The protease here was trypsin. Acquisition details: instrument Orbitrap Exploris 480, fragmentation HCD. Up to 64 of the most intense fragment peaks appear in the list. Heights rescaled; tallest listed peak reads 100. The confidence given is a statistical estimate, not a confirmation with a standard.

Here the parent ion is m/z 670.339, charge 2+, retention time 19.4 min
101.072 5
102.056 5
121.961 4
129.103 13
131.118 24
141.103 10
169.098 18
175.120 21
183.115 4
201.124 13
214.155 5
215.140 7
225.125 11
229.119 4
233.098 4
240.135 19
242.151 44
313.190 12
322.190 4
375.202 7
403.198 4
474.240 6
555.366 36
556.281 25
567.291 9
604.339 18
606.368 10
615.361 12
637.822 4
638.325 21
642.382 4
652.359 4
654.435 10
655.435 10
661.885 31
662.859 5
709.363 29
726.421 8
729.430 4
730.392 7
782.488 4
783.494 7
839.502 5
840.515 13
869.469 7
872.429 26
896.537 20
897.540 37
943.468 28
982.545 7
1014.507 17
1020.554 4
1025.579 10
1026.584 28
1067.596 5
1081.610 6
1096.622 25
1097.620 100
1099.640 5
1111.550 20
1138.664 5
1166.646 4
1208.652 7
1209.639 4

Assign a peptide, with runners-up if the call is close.
EVPAAYAASAAYR
Est. probability: 98%

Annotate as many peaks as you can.
* 102.056 = a1
* 175.120 = y1
* 201.124 = a2
* 229.119 = b2
* 240.135 = PAA internal
* 403.198 = PAAY internal
* 556.281 = y11++
* 567.291 = y5
* 638.325 = y6
* 709.363 = y7
* 872.429 = y8
* 943.468 = y9
* 1014.507 = y10
* 1111.550 = y11
Further peaks fit a co-eluting peptide: IQAEGGQVPALVR (2+), giving b2 242.151, b3 313.190, y5 555.366, y6 654.435, y7 782.488, y9 896.537, y10 1025.579, y11 1096.622